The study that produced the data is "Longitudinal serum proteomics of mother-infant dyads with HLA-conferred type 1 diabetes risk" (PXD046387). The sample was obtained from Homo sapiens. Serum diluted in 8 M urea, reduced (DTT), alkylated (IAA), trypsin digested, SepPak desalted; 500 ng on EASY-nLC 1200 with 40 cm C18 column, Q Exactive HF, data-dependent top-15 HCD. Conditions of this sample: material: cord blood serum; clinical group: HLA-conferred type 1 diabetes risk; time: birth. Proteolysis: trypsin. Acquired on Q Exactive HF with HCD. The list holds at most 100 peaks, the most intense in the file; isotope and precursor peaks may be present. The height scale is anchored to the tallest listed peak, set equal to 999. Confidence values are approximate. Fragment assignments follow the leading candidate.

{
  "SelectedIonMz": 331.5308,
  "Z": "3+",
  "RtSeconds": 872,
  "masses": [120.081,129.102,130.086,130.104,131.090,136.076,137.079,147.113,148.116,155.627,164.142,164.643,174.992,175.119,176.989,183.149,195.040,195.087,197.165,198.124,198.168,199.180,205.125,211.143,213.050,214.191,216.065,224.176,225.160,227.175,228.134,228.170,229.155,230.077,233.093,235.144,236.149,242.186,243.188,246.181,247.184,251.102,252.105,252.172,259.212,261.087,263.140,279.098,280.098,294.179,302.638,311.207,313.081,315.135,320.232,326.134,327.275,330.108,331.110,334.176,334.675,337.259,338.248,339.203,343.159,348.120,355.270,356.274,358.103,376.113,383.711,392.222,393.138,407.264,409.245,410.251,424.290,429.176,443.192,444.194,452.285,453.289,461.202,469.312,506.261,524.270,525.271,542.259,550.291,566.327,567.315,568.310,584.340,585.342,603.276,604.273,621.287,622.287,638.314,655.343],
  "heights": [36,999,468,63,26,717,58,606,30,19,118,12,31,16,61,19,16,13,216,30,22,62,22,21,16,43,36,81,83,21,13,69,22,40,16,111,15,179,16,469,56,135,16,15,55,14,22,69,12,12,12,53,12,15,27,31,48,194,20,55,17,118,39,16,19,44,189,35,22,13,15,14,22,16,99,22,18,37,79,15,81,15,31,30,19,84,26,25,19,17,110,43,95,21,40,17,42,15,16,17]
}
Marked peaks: 147.113 y(1); 246.181 y(2); 409.245 y(3); 205.125 y(3)++; 524.270 y(4); 638.314 y(5); 242.186 b(2); 355.270 b(3); 469.312 b(4); 584.340 b(5); 129.102 y(1)-H2O; 130.086 y(1)-NH3; 228.170 y(2)-H2O; 229.155 y(2)-NH3; 392.222 y(3)-NH3; 506.261 y(4)-H2O; 621.287 y(5)-NH3; 224.176 b(2)-H2O; 225.160 b(2)-NH3; 337.259 b(3)-H2O; 452.285 b(4)-NH3; 566.327 b(5)-H2O; 567.315 b(5)-NH3; 214.191 a(2); 327.275 a(3); 199.180 int. LI-CO; 227.175 int. LI; 228.134 int. IN; 230.077 int. ND; 235.144 int. YV-CO; 251.102 int. DY-CO; 263.140 int. YV; 279.098 int. DY; 343.159 int. IND; 393.138 int. NDY; 136.076 immonium Y; 130.104 y(1)-H2O M+1; 131.090 y(1)-NH3 M+1; 137.079 immonium Y M+1; 148.116 y(1) M+1; 236.149 int. YV-CO M+1; 243.188 b(2) M+1; 247.184 y(2) M+1; 252.105 int. DY-CO M+1; 280.098 int. DY M+1; 356.274 b(3) M+1; 410.251 y(3) M+1; 453.289 b(4)-NH3 M+1; 525.271 y(4) M+1; 585.342 b(5) M+1; 622.287 y(5)-NH3 M+1
What it could be:
1. KLINDYVK (firm)
Formula: C46H77N11O13
Monoisotopic mass: 991.5702 Da
Precursor mass error: +0.3 ppm
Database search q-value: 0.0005
Protein: Alpha-1-antichymotrypsin (SERPINA3, P01011)
Residues: 178-185
Species: Homo sapiens
Measured neutral mass: 991.571 Da
Order not fixed by the main ion series: K1-L2